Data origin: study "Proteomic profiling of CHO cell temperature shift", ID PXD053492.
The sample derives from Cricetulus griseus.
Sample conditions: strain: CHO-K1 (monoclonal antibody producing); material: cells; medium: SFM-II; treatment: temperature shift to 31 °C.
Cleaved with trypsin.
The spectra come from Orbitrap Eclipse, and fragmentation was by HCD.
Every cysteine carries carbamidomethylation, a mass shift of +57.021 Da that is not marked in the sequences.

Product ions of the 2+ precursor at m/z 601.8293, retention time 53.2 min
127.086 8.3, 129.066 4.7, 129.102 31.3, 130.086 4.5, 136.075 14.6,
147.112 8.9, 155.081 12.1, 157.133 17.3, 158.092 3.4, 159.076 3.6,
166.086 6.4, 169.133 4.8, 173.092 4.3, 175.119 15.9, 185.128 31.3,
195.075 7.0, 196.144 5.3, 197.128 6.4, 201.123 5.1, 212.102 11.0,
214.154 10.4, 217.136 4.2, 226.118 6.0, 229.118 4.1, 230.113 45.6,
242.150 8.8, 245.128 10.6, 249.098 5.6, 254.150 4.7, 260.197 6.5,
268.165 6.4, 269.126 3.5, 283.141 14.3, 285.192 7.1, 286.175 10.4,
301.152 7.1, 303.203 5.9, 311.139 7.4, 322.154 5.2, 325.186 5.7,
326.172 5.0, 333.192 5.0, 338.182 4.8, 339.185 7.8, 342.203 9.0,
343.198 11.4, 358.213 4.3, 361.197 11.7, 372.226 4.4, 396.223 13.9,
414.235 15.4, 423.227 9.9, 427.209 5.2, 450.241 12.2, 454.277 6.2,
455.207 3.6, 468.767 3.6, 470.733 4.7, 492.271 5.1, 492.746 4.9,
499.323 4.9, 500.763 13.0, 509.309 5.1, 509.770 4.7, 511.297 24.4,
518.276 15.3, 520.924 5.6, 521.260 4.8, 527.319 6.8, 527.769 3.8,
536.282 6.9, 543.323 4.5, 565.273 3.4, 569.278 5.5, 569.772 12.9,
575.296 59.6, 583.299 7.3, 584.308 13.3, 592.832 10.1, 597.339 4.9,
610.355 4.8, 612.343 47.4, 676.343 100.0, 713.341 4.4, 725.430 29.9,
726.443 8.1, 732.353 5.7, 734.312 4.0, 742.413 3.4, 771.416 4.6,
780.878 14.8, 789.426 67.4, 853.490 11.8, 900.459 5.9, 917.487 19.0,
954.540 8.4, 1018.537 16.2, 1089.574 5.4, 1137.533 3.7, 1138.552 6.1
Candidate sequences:
1. LATQLTGPVM(+15.99)R, 0.99
Modified residues: oxidation on M10
Precursor mass error: -4.0 ppm
Share of listed intensity explained: 68%
Bonds covered: 9 of 10
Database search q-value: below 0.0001
Measured neutral mass: 1201.644 Da
Residues whose order the peaks leave open: P8-V9
Ion assignments:
m/z 175.12: y1 +R
m/z 322.15: y2 +M(+15.99)
m/z 518.28: y4 +PV
m/z 575.30: y5 +G
m/z 676.34: y6 +T
m/z 789.43: y7 +L
m/z 917.49: y8 +Q
m/z 1018.54: y9 +T
m/z 509.77: y9²⁺
m/z 1089.57: y10 +A
m/z 185.13: b2 +LA
m/z 286.18: b3 +T
m/z 414.24: b4 +Q
m/z 527.32: b5 +L
m/z 158.09: y1-NH3
m/z 454.28: y4-CH4SO
m/z 511.30: y5-CH4SO
m/z 612.34: y6-CH4SO
m/z 725.43: y7-CH4SO
m/z 771.42: y7-H2O
m/z 853.49: y8-CH4SO
m/z 900.46: y8-NH3
m/z 450.24: y8-H2O²⁺
m/z 954.54: y9-CH4SO
m/z 500.76: y9-H2O²⁺
m/z 536.28: y10-H2O²⁺
m/z 268.17: b3-H2O
m/z 396.22: b4-H2O
m/z 509.31: b5-H2O
m/z 610.36: b6-H2O
m/z 157.13: a2
m/z 499.32: a5
m/z 592.83: prec-H2O²⁺
m/z 127.09: int. GP-CO
m/z 155.08: int. GP
m/z 159.08: int. TG
m/z 169.13: int. PV-CO
m/z 173.09: int. AT
m/z 197.13: int. PV
m/z 212.10: int. TQ-H2O
m/z 214.15: int. QL-CO
m/z 230.11: int. TQ
m/z 242.15: int. QL
m/z 254.15: int. GPV
m/z 283.14: int. ATQ-H2O
m/z 301.15: int. ATQ
m/z 325.19: int. TQL-H2O
m/z 343.20: int. TQL